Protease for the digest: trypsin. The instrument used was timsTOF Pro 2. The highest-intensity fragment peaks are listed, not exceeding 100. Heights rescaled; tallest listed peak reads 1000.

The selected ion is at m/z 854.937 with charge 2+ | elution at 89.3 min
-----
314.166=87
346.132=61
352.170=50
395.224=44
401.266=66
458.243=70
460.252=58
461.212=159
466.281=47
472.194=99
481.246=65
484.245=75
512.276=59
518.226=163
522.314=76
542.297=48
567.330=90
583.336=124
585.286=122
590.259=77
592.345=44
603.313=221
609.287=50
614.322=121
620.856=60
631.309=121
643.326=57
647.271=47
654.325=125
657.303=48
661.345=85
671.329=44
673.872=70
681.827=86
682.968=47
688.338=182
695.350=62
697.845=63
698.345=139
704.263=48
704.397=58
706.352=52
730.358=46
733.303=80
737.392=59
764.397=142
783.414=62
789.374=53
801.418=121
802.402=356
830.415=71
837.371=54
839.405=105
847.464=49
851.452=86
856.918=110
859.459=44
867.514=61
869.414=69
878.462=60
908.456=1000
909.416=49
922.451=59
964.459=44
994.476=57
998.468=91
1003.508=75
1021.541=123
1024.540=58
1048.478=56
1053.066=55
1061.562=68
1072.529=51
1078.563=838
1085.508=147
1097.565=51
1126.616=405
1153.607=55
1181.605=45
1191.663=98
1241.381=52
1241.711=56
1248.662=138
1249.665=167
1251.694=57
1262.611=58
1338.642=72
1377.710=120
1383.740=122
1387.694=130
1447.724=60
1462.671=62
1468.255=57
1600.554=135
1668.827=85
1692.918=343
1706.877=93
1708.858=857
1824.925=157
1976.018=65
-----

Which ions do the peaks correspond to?
b4+ = 461.212 | b5+ = 518.226 | a6+ = 603.313 | b6+ = 631.309 | b7+ = 688.338 | y15-NH3++ = 737.392 | y7+ = 764.397 | b8-H2O+ = 783.414 | b8+ = 801.418 | y8+ = 851.452 | y9+ = 908.456 | y10+ = 1021.541 | y11+ = 1078.563 | y12+ = 1191.663 | y13+ = 1248.662 | y13+ 13C = 1249.665 | y14+ = 1377.710 | b15+ = 1447.724 | precursor+ = 1708.858

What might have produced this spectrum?
M(ox)ALEGIGIGSGQLGFSR (0.99)